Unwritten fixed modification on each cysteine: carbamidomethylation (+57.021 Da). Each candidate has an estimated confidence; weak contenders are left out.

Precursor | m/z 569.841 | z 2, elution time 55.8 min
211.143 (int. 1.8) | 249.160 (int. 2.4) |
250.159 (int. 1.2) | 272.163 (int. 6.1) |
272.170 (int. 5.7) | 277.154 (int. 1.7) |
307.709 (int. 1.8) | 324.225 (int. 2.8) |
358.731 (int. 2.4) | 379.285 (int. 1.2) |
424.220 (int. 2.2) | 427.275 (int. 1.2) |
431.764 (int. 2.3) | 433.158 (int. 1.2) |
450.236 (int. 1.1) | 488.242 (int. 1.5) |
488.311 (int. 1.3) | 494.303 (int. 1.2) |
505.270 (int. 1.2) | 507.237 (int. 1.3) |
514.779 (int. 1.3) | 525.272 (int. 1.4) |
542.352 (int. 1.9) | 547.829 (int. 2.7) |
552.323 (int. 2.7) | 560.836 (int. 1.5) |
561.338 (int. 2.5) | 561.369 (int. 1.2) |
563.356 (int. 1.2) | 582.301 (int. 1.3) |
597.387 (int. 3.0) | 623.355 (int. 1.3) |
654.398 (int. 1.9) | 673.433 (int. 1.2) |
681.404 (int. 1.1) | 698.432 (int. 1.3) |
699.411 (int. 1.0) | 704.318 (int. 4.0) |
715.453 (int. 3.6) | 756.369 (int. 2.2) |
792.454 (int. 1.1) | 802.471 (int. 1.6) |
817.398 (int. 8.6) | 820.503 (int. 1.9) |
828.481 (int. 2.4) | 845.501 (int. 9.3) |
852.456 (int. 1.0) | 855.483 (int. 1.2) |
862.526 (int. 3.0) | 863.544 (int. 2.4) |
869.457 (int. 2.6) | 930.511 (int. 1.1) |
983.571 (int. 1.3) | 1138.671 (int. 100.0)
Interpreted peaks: a2 249.16, b2 277.15, y5 2+ 307.71, b3 424.22, y3-NH3 427.28, y7 2+ 431.76, y8 2+ 488.31, b4 525.27, parent-H2O 2+ 560.84, parent-NH3 2+ 561.34, b5 582.30, y5-NH3 597.39, y6-NH3 698.43, y6 715.45, y7-NH3 845.50, y7 862.53, parent 1138.67
ID: YIFTGIIRR 0.99
Mods: none | Molecular formula: C54H87N15O12 | Matched intensity: 64% | Cleavages seen: 5 of 8 | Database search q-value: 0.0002 | Protein match: TonB-linked outer membrane protein, SusC/RagA family (SAMN05444388_101374, A0A1M5GE35) | Position in protein: 604-612 | Taxon: Flavobacterium johnsoniae | Stretches of unproven order: I6-R9

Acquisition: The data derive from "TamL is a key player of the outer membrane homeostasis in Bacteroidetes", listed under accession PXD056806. The sample analysed here came from Flavobacterium johnsoniae. Conditions of this sample: medium: CYE medium. For digestion, trypsin was used. These spectra were measured on timsTOF Pro.